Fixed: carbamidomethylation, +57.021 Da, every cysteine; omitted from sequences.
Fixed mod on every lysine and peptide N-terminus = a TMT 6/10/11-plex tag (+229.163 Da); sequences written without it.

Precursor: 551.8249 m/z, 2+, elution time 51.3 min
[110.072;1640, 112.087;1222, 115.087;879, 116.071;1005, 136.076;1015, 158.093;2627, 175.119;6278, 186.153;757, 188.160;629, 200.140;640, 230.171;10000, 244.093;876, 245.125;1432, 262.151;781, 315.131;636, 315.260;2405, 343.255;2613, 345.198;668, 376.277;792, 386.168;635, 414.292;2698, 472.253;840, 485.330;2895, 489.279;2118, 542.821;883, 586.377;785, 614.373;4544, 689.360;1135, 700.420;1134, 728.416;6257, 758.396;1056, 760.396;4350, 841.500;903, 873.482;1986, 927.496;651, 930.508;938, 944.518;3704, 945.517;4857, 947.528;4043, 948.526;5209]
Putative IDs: {"IAAENLSR": "confident"}
Molecular formula: C44[13C]4H84N13[15N]O15 | Precursor mass error: +0.7 ppm | Intensity explained: 66% | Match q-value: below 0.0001 | Protein's organism: Drosophila melanogaster
Peak annotations:
- imm. R-NH3, 112.087
- y1-NH3, 158.093
- y1, 175.119
- tag ion, 230.171
- EN internal, 244.093
- y2-NH3, 245.125
- y2, 262.151
- AEN internal, 315.131
- a1, 315.260
- b1, 343.255
- AAEN internal, 386.168
- b2, 414.292
- y4-NH3, 472.253
- b3, 485.330
- y4, 489.279
- p-H2O^2, 542.821
- a4, 586.377
- b4, 614.373
- y6, 689.360
- a5, 700.420
- b5, 728.416
- y7, 760.396
- b6, 841.500

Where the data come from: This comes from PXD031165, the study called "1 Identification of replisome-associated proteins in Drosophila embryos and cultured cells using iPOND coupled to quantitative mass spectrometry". The sample was taken from Drosophila melanogaster. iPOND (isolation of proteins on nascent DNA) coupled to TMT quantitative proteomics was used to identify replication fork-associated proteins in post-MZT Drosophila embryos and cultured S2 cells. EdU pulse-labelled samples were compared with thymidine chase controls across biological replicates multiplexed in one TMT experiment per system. Experimental condition: extract: iPOND streptavidin pull-down of EdU-labelled nascent chromatin; multiplexed conditions: EdU pulse and thymidine chase replicates. Digestion of the proteins employed trypsin. The technique used to fragment the peptides was HCD.